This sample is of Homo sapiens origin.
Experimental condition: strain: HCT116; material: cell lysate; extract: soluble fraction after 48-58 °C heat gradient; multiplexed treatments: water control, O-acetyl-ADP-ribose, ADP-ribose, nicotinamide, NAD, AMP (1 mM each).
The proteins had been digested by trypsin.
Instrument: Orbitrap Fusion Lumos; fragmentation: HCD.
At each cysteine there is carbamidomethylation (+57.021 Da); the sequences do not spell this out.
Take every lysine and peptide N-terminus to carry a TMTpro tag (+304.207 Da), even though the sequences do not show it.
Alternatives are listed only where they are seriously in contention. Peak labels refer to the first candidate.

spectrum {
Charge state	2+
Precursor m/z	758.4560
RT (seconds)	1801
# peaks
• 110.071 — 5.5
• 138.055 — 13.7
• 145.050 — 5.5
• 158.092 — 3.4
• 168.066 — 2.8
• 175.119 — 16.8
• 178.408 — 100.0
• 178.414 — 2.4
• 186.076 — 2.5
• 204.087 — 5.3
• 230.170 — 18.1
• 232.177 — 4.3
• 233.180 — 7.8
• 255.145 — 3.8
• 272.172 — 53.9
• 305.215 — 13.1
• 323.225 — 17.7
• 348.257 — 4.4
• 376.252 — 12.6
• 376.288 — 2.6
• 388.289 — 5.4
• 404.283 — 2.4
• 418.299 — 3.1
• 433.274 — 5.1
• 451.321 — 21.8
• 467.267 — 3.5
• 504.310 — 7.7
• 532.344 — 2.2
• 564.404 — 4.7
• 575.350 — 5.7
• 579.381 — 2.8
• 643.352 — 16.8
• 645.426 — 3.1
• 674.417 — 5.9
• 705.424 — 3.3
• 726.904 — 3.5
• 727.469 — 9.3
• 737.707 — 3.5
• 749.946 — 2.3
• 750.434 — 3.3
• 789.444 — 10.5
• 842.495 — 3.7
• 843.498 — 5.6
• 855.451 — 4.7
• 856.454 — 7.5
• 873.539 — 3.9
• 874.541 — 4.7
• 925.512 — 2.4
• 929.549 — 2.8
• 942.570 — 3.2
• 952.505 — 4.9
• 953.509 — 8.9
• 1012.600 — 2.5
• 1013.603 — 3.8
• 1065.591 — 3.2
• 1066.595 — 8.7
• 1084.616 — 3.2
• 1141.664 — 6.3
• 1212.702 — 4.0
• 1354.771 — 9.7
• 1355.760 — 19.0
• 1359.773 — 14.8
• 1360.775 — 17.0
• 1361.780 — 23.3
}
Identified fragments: 305.215: whole tag, 348.257: a1, 376.252: b1, 451.321: y1, 504.310: b2, 564.404: y2, 575.350: b3, 674.417: b4, 727.469: y3, 749.946: precursor-17^2, 789.444: b5, 842.495: y4, 952.505: b6, 1012.600: y6, 1065.591: b7
Best match: AQAVDYIK (prob. 99%)
Molecular formula: C57[13C]14H116N12[15N]4O19; Theoretical neutral mass: 1514.8954 Da; Share of listed intensity explained: 19%; Measured neutral mass: 1514.897 Da; Order not shown by the fragments: none